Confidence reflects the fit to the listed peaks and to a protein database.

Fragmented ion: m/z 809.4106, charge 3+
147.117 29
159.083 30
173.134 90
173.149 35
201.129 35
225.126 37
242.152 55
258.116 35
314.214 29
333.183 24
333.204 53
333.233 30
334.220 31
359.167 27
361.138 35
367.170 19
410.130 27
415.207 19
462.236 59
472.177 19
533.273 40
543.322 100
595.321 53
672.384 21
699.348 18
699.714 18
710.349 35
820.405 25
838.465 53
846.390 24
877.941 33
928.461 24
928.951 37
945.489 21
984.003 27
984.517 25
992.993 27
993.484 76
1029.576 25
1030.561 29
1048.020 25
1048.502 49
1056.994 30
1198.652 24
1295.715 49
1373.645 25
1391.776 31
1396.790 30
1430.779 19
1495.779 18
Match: SIIQETGSDVTTDQLKDYVWK, very high, 99%
Modifications: none | Mass error: +3.6 ppm | Matched intensity: 45% | Bonds covered: 12 of 20 | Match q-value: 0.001 | Observed mass: 2425.210 Da | Order taken from the database: S1-I2, G7-D9, V10-T11, T12-L15, Y18-V19
Ions assigned: y1 (147.117), y2 (333.183), y4 (595.321), y5 (710.349), y6 (838.465), y10 (1295.715), y12 (1495.779), y15^2 (877.941), y16^2 (928.461), y17^2 (992.993), y18^2 (1056.994), b2 (201.129), b3 (314.214), b6 (672.384), y6-18 (820.405), y17-18^2 (984.003), y18-18^2 (1048.020), y18-17^2 (1048.502), a2 (173.134), int(TGSD) (361.138), y16^2 13C (928.951), y17-18^2 13C (984.517)

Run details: Species listed for the study: Arabidopsis thaliana and Zea mays. The protein sample was treated with trypsin for digestion. The data come from TripleTOF 5600.